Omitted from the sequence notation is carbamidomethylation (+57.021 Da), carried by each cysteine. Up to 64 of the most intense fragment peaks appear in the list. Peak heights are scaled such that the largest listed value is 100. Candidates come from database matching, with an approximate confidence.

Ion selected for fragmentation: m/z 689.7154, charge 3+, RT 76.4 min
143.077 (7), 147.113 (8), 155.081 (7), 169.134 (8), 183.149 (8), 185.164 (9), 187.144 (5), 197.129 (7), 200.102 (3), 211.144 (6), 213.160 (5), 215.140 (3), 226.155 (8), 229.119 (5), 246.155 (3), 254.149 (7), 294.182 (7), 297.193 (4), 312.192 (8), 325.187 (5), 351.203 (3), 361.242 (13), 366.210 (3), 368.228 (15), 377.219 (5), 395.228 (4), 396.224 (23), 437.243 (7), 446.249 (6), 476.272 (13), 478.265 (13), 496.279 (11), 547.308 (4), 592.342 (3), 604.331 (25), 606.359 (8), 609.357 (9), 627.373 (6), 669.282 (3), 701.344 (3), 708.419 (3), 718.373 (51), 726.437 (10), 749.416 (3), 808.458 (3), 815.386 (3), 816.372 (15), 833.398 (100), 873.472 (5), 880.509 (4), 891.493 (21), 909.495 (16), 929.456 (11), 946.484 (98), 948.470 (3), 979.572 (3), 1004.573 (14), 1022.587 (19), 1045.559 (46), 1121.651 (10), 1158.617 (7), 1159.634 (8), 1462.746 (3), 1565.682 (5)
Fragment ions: 833.40 = y8 | 946.48 = y9 | 718.37 = y7 | 1045.56 = y10 | 604.33 = y6 | 396.22 = b5 | 891.49 = b10-H2O | 1022.59 = b11 | 909.50 = b10 | 368.23 = a5 | 816.37 = y8-NH3 | 1004.57 = b11-H2O | 476.27 = y4 | 361.24 = y3 | 929.46 = y9-NH3 | 1121.65 = b12 | 609.36 = internal PVPLTT | 185.16 = internal LV-CO | 312.19 = internal PLT | 606.36 = b7 | 147.11 = y1 | 183.15 = internal PL-CO | 169.13 = internal PV-CO | 197.13 = internal PV | 254.15 = internal GPV | 155.08 = internal GP | 294.18 = internal PVP | 627.37 = internal PLTTTL | 211.14 = internal PL | 213.16 = internal LV | 187.14 = internal LT-CO | 325.19 = internal AGPV | 229.12 = internal LD | 547.31 = y5 | 808.46 = b9 | 351.20 = internal GPVP | 215.14 = internal LT | 701.34 = y7-NH3 | 815.39 = y8-H2O | 200.10 = b3
ID: AAGPVPLTTTLVLDNGADTIK [very high, 99%]
Elemental formula: C91H155N23O31; Intensity explained: 83%; Backbone bonds with an ion: 14 of 20; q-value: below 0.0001

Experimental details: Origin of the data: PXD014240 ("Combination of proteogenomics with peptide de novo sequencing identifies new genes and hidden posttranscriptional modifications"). The sample was obtained from Sordaria macrospora. Conditions of this sample: strain: R19027 (wild type); genotype: wild type; genome: PRJNA391581; material: mycelium; time: 7 days; medium: BMM liquid medium; method: trypsin digestion, pH 8. The digest was prepared with trypsin.